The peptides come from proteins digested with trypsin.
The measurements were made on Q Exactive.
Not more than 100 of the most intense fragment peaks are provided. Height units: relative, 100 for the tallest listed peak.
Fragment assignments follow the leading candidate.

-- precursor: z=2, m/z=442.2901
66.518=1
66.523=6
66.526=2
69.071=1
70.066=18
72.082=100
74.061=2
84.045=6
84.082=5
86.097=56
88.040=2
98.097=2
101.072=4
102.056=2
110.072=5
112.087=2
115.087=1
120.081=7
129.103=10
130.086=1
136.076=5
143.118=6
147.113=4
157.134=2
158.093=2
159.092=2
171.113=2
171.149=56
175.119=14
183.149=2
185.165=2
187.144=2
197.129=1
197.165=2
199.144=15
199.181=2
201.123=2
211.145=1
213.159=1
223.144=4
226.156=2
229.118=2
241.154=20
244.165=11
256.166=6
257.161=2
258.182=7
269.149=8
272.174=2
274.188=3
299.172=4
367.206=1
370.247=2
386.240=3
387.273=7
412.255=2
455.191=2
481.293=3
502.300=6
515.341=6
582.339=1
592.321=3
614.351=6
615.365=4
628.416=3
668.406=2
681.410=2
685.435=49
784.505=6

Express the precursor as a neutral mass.
With 1.00728 as the proton mass, (m/z − 1.00728) × 2 = 882.566 Da.

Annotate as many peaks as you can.
y1	175.119
y2	274.188
y3	387.273
y5	628.416
y6	685.435
y7	784.505
b2	199.144
b3	256.166
y1-NH3	158.093
y2-NH3	257.161
y3-NH3	370.247
y6-NH3	668.406
a2	171.149
internal GL-CO	143.118
internal GL	171.113
internal LV-CO	185.165
internal LV	213.159
internal GLQ	299.172
internal GLQL	412.255
imm(V)	72.082
imm(Q-NH3)	84.045
imm(L/I)	86.097
imm(Q)	101.072
imm(R-NH3)	112.087

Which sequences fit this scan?
VVGLQLVR, high, 99%

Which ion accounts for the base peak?
At m/z 72.082 the ion is imm(V), which denotes the immonium ion of valine.

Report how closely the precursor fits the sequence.
m/z calculated: 442.2898. Resulting error: +0.6 ppm.

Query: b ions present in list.
b2 and b3.